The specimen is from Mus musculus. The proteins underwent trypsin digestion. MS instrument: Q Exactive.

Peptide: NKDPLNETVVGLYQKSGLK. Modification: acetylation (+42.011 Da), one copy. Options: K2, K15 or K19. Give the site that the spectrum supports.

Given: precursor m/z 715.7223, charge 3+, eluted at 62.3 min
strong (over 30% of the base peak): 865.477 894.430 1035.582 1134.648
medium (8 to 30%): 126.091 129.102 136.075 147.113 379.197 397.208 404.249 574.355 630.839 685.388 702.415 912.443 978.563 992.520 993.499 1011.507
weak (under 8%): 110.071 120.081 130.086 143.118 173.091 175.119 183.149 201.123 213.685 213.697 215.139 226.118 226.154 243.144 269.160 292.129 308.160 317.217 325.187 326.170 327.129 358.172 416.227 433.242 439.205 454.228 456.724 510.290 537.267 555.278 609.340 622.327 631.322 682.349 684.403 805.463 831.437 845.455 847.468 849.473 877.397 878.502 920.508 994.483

With the modification on K15 there is a fit to y1 at 147.113, y3 at 317.217 and y4 at 404.249; with it on K19 there is not. The observation of y7 at 865.477, y9 at 1035.582 and y10 at 1134.648 is consistent with K15 and inconsistent with K2. The modification is placed on K15, which gives NKDPLNETVVGLYQK(ac)SGLK.

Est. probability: 99%
Ions assigned:
mz,ion
126.09,imm(K(ac)-NH3)
129.10,y1-H2O
130.09,y1-NH3
136.08,imm(Y)
143.12,imm(K(ac))
147.11,y1
201.12,int TV
226.12,b2-NH3
243.14,b2
292.13,int YQ
317.22,y3
325.19,int PLN
326.17,int DPL
358.17,b3
404.25,y4
433.24,y7++
454.23,int PLNE
456.72,b8++
555.28,int PLNET
574.36,y5
682.35,b6
684.40,y6-H2O
685.39,y6-NH3
702.42,y6
847.47,y7-H2O
865.48,y7
894.43,b8-H2O
912.44,b8
978.56,y8
993.50,b9-H2O
994.48,b9-NH3
1011.51,b9
1035.58,y9
1134.65,y10